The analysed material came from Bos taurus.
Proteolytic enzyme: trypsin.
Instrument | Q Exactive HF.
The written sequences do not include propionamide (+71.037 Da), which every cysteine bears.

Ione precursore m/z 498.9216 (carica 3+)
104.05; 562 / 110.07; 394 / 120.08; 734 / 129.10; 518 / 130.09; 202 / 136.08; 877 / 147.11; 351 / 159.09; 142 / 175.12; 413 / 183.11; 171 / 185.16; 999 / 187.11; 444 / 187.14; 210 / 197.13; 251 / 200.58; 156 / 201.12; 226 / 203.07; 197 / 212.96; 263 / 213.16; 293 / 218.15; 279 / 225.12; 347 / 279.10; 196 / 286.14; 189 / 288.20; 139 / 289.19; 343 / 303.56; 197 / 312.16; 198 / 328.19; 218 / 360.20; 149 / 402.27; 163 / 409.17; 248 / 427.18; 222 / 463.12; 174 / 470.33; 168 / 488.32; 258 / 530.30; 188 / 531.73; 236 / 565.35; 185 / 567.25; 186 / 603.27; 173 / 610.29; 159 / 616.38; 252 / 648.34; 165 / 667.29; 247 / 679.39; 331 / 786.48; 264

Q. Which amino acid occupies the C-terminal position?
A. K, that is, lysine.

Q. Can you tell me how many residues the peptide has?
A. It has 13 residues.

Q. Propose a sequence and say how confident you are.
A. LVDVEEMNYLAAK
Estimated confidence: high, 99%
Also possible: none

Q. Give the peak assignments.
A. y1+ (147.11) | y2+ (218.15) | y3+ (289.19) | y4+ (402.27) | b2+ (213.16) | b3+ (328.19) | y1-H2O+ (129.10) | y1-NH3+ (130.09) | y2-NH3+ (201.12) | a2+ (185.16) | immonium M (104.05) | immonium Y (136.08)

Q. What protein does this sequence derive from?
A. Long-chain-fatty-acid--CoA ligase (ACSL1, A0AAA9TPD6), residues 562 to 574.

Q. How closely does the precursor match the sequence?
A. Theory gives m/z 498.9218; the error is then -0.4 ppm.

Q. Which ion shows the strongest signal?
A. The m/z 185.16 peak is a2+, meaning the first 2 residues (LV), charge 1+, minus CO.